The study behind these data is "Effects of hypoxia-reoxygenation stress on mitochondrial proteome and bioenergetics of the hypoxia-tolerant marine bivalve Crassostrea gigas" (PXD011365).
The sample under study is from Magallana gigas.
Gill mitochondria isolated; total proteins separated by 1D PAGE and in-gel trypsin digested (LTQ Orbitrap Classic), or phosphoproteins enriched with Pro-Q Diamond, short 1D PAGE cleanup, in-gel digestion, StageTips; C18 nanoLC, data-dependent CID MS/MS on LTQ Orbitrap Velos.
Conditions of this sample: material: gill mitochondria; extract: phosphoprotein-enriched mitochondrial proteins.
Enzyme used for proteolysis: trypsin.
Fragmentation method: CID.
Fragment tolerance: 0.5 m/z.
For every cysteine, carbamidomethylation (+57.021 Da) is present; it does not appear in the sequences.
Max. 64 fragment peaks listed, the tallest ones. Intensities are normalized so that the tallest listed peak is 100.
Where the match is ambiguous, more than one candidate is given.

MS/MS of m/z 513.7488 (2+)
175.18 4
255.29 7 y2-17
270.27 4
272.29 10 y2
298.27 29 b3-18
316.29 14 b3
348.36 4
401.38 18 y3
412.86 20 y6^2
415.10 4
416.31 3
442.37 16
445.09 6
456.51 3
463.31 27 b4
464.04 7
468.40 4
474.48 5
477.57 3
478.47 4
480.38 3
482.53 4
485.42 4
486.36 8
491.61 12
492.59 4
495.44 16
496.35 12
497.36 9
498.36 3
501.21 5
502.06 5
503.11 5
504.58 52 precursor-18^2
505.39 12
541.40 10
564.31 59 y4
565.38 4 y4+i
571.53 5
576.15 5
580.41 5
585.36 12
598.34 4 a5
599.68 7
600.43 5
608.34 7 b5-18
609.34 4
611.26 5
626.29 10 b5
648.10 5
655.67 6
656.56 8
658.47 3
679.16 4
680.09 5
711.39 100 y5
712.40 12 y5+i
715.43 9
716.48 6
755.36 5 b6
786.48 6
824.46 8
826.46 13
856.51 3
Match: DSIFYEPR
How sure: very high
Modifications: none; Elemental formula: C47H67N11O15; Precursor mass error: +1.2 ppm; Share of listed intensity explained: 55%; Residues whose order the peaks leave open: D1-S2, P7-R8